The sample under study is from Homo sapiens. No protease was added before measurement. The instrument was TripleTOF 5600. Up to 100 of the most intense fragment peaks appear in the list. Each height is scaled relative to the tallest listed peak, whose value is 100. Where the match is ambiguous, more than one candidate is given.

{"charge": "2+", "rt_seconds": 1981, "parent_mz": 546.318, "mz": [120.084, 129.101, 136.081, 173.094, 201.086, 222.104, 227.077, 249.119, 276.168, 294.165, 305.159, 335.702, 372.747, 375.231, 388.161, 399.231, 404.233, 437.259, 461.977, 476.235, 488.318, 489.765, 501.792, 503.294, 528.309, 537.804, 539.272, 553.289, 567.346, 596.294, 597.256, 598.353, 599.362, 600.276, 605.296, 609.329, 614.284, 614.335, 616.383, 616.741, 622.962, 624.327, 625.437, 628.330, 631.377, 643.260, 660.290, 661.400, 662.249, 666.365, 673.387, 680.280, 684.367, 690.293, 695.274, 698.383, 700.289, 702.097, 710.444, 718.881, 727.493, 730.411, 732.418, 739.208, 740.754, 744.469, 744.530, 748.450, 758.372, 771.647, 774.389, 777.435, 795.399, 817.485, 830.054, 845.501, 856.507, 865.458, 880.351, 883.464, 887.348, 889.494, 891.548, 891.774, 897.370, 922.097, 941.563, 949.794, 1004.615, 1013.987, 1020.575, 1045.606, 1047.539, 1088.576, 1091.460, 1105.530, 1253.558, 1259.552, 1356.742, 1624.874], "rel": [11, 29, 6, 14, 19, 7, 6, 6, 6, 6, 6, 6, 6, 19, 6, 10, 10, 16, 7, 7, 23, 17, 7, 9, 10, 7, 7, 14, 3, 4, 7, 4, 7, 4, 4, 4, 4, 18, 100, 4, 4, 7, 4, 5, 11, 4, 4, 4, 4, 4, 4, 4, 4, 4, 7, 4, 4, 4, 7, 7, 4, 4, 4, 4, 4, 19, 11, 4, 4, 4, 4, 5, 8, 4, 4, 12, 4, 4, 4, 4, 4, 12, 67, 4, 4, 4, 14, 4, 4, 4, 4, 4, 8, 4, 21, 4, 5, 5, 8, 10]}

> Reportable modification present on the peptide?
None.

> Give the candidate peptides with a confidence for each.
{"AEFKQIRSI": 0.99}

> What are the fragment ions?
173.09 [a_2]; 201.09 [b_2]; 372.75 [y_6(2+)]; 375.23 [y_3]; 437.26 [b_7(2+)]; 488.32 [y_4]; 501.79 [y_8-18(2+)]; 537.80 [prec-17(2+)]; 599.36 [y_5-17]; 616.38 [y_5]; 744.47 [y_6]; 891.55 [y_7]; 1020.58 [y_8]

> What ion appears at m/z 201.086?
Peak at m/z 201.086, assigned b_2: the first 2 residues (AE), charge 1+.

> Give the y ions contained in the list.
y3, y4, y5, y6, y7 and y8.